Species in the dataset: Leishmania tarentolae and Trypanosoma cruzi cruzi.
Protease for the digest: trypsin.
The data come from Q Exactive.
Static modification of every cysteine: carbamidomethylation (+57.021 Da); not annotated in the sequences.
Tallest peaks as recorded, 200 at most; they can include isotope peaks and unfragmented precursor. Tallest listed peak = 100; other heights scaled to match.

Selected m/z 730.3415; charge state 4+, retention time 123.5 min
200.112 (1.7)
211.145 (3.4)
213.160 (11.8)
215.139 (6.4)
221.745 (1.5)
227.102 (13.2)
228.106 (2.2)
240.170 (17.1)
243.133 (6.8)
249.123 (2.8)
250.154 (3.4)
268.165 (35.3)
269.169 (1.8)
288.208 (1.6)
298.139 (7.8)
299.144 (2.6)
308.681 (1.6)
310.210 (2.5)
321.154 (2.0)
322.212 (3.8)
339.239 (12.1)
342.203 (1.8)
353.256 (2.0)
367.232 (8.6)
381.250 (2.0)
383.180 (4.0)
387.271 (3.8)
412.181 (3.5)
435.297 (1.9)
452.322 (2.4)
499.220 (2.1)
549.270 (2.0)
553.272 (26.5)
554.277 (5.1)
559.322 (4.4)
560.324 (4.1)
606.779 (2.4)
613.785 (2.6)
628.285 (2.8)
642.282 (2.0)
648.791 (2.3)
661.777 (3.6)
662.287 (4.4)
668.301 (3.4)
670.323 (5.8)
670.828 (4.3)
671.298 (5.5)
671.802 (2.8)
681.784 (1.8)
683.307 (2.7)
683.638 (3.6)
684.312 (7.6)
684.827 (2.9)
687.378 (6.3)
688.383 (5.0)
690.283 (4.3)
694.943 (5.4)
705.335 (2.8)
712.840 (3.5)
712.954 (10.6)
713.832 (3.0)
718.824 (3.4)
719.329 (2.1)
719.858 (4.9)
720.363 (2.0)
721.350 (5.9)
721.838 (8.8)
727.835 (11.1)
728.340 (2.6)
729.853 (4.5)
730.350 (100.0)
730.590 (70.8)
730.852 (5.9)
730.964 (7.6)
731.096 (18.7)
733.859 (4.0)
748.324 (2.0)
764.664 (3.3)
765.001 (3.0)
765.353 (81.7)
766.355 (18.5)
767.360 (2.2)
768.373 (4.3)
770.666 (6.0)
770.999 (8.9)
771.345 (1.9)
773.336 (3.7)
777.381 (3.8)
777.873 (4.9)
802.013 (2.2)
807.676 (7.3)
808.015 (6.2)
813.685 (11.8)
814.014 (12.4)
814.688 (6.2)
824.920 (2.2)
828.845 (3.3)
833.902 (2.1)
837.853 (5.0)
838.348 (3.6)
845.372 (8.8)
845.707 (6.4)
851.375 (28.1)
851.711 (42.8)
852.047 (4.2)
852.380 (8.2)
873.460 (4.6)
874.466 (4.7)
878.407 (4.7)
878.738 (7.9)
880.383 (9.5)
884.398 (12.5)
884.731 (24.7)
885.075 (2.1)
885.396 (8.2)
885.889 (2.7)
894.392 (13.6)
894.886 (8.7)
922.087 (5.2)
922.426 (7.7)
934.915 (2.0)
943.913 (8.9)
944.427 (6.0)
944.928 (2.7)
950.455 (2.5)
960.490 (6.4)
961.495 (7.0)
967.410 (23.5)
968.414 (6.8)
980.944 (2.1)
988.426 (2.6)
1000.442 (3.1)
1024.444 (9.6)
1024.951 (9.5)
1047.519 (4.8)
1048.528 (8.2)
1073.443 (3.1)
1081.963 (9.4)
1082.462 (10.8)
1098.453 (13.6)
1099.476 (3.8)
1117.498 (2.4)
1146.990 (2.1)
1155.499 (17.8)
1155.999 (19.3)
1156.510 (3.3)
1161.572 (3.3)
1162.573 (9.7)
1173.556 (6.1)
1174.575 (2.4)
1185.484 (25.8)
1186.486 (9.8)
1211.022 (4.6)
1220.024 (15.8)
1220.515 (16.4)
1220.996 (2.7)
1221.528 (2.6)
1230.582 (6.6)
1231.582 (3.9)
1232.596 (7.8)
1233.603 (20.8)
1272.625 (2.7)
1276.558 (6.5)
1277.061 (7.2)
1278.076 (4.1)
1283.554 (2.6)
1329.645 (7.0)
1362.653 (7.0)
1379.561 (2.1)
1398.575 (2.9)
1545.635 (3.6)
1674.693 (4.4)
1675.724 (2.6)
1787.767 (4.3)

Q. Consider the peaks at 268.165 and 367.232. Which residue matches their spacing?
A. Taking the difference yields 99.067, in agreement with valine (V), residue mass 99.068.

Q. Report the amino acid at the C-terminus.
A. It is arginine (R).

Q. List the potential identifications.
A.
1. GPIVLEFDSYRYVGHSMSDPDSQYR - 99%

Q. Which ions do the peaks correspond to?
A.
553.272,y4
668.301,y5
765.353,y6
383.180,y6^2+
880.383,y7
967.410,y8
1098.453,y9
1185.484,y10
661.777,y11^2+
1379.561,y12
690.283,y12^2+
980.944,y16^2+
1024.444,y17^2+
683.307,y17^3+
1081.963,y18^2+
1155.499,y19^2+
770.666,y19^3+
1220.024,y20^2+
813.685,y20^3+
1276.558,y21^2+
851.375,y21^3+
884.398,y22^3+
922.087,y23^3+
268.165,b3
367.232,b4
321.154,y2-NH3
748.324,y6-NH3
1073.443,y18-NH3^2+
1146.990,y19-NH3^2+
1211.022,y20-H2O^2+
250.154,b3-H2O
240.170,a3
339.239,a4
211.145,internal PI
213.160,internal IV
215.139,internal LE-CO
243.133,internal LE
310.210,internal PIV
342.203,internal VLE
269.169,b3 isotope
554.277,y4 isotope
683.638,y17^3+ isotope
766.355,y6 isotope
767.360,y6 2nd isotope
770.999,y19^3+ isotope
814.014,y20^3+ isotope
851.711,y21^3+ isotope
852.047,y21^3+ 2nd isotope
852.380,y21^3+ 3rd isotope
884.731,y22^3+ isotope
922.426,y23^3+ isotope
968.414,y8 isotope
1024.951,y17^2+ isotope
1082.462,y18^2+ isotope
1155.999,y19^2+ isotope
1156.510,y19^2+ 2nd isotope
1186.486,y10 isotope
1220.515,y20^2+ isotope
1277.061,y21^2+ isotope